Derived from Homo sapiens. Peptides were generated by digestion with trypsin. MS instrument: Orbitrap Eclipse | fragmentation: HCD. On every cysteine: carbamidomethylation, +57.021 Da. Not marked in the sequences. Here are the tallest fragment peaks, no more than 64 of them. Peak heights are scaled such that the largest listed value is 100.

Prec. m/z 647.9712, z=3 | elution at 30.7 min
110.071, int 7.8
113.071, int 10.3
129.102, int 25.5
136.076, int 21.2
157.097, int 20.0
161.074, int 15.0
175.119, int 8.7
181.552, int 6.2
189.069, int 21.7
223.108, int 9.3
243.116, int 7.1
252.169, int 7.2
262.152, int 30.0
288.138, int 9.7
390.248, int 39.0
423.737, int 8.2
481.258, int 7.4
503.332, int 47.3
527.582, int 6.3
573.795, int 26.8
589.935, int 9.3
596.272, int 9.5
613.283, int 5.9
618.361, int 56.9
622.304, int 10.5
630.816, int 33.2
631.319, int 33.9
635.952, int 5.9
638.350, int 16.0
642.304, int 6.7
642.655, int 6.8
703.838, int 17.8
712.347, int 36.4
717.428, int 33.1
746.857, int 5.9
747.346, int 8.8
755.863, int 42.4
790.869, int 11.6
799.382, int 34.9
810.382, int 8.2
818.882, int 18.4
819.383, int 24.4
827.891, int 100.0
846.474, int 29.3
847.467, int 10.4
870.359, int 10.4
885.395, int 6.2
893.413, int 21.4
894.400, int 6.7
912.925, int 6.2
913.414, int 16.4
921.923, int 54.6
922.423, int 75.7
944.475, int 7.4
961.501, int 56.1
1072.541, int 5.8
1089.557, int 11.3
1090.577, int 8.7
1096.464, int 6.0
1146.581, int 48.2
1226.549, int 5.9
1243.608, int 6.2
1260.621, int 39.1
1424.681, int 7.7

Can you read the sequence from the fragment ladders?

The precursor appears at m/z 647.9712 with charge 3+; its neutral mass is 1940.892 Da.

Stepping through the y ions from the C-terminus, beginning from water plus a proton (19.018):
y1 175.119: +156.101 = R
y2 262.152: +87.033 = S
y3 390.248: +128.096 = K
y4 503.332: +113.084 = L/I
y5 618.361: +115.029 = D
y6 717.428: +99.067 = V
y7 846.474: +129.046 = E
y8 961.501: +115.027 = D
y9 1089.557: +128.056 = Q
y10 1146.581: +57.024 = G
y11 1260.621: +114.040 = N
What remains between the final y ion and the whole peptide (MH+)? 681.28 = a gap, not read here

Beginning at a proton (1.007), read the b ions from the N-terminus:
b 157.097: +156.090 = a gap (could be R, or G + V, in either order)
b 288.138: +131.041 = M

Given the precursor mass, the b ion at 288.138 and the y ion at 1260.621 break bonds that are 394.15 apart: a gap, not read here

Putting the steps together: (156.090 Da)M(394.15 Da)NGQDEVDLKSR. This is not a full sequence. L is written for L/I.

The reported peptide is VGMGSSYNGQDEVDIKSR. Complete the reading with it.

VG accounts for the 156.090 gap (calc. 156.090).
GSSY accounts for the 394.15 gap (calc. 394.149).
Calculated mass 1940.890 Da; observed 1940.892 Da.

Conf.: 99%
What each peak is:
y15 2+	827.891
y17 2+ M+1	922.423
y5	618.361
y8	961.501
y17 2+	921.923
y10	1146.581
y4	503.332
y13 2+	755.863
y11	1260.621
y3	390.248
y12 2+	712.347
y14 2+	799.382
y11 2+ M+1	631.319
y11 2+	630.816
y6	717.428
y2	262.152
y7	846.474
y10 2+	573.795
a2	129.102
y15-NH3 2+	819.383
GM internal	189.069
y16 2+	893.413
imm Y	136.076
b2	157.097
y15-H2O 2+	818.882
y12-NH3 2+	703.838
y17-NH3 2+	913.414
GM-CO internal	161.074
y14-NH3 2+	790.869
y9	1089.557
y11-NH3 2+	622.304
b3	288.138
y13-NH3 2+	747.346
y1	175.119
y7 2+	423.737
y8-NH3	944.475
y8 2+	481.258
y4 2+	252.169
parent-NH3 3+	642.304
y11-NH3	1243.608
y17-H2O 2+	912.925
y13-H2O 2+	746.857
y9-NH3	1072.541